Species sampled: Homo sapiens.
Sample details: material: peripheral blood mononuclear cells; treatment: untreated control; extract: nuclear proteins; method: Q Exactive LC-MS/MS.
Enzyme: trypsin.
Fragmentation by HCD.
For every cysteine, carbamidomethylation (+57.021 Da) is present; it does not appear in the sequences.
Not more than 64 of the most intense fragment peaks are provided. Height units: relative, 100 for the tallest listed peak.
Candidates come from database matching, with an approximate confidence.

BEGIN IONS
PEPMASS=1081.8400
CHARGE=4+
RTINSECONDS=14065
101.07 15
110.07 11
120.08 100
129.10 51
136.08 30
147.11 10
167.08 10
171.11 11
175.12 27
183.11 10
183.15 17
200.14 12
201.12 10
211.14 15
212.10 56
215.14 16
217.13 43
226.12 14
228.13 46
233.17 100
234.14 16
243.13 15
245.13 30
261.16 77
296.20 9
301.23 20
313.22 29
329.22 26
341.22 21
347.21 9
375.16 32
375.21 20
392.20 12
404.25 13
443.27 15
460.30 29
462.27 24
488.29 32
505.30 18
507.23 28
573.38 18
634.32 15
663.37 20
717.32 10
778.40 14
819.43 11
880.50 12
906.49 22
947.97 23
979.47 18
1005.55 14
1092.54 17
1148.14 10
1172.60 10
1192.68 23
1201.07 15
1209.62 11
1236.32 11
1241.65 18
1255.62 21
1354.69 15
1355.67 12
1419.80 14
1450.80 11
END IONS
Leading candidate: LFIGGLPNYLNDDQVKELLTSFGPLKAFNLVKDSATGLSK via the M+1 peak, probability 90%
Molecular formula: C199H316N48O59
Theoretical neutral mass: 4322.3202 Da
Explained intensity: 49%
Bonds covered: 12 of 39
Source protein: Splicing factor U2AF 65 kDa subunit (U2AF2, P26368)
Order not shown by the fragments: L1-F2, I3-G5, P7-K26, A27-L30, S34-A35, G37-L38
Fragment annotation: 101.07 [imm(Q)], 120.08 [imm(F)], 129.10 [y1-H2O], 136.08 [imm(Y)], 147.11 [y1], 228.13 [int. IGG], 233.17 [a2], 234.14 [y2], 261.16 [b2], 313.22 [int. LKA], 329.22 [y3-H2O], 341.22 [int. IGGL], 347.21 [int. KAF], 404.25 [y4], 488.29 [b5], 505.30 [y5], 663.37 [y7], 717.32 [int. PNYLND], 778.40 [y8], 906.49 [y9], 1005.55 [y10], 1241.65 [y34³⁺], 1450.80 [y14]